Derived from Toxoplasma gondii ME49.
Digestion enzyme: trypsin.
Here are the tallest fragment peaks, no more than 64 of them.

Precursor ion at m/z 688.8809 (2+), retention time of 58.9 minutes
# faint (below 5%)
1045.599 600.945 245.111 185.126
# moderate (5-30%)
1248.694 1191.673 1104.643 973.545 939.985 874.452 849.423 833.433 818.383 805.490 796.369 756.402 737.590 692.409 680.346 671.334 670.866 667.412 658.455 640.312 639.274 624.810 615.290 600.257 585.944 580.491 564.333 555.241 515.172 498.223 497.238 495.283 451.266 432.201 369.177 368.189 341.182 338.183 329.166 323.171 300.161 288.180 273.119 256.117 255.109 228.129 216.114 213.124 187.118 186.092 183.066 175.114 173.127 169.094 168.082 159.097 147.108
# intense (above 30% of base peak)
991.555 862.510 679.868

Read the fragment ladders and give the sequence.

Given a precursor m/z of 688.8809 and a charge of 2+, the neutral mass equals 1375.747 Da.

We read the y series from the C-terminus, starting from water plus a proton (19.018):
y2 338.183: +319.165 = perhaps R + Y (order unknown)
y3 451.266: +113.083 = L/I
y5 692.409: +241.143 = perhaps L/I + Q (order unknown)
y6 805.490: +113.081 = L/I
y7 862.510: +57.020 = G
y8 991.555: +129.045 = E
y9 1104.643: +113.088 = L/I
y10 1191.673: +87.030 = S
y11 1248.694: +57.021 = G
From the final y ion to the full peptide (MH+): 128.06 = Q

So far the sequence reads QGSLEGL{241.143}L{319.165}, with masses in place of the unread parts. I and L are not distinguished.

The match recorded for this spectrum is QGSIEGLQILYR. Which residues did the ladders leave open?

Gap 241.143 -> QI (241.143)
Gap 319.165 -> YR (319.164)
Total: 1375.746 Da calculated, 1375.747 Da from the precursor.

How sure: firm, 99%
Peak labels: 255.11 = b(3)-H2O, 273.12 = b(3), 338.18 = y(2), 368.19 = b(4)-H2O, 369.18 = b(4)-NH3, 451.27 = y(3), 497.24 = b(5)-H2O, 498.22 = b(5)-NH3, 555.24 = b(6)-NH3, 679.87 = parent-H2O++, 692.41 = y(5), 805.49 = y(6), 862.51 = y(7), 973.55 = y(8)-H2O, 991.56 = y(8), 1104.64 = y(9), 1191.67 = y(10), 1248.69 = y(11)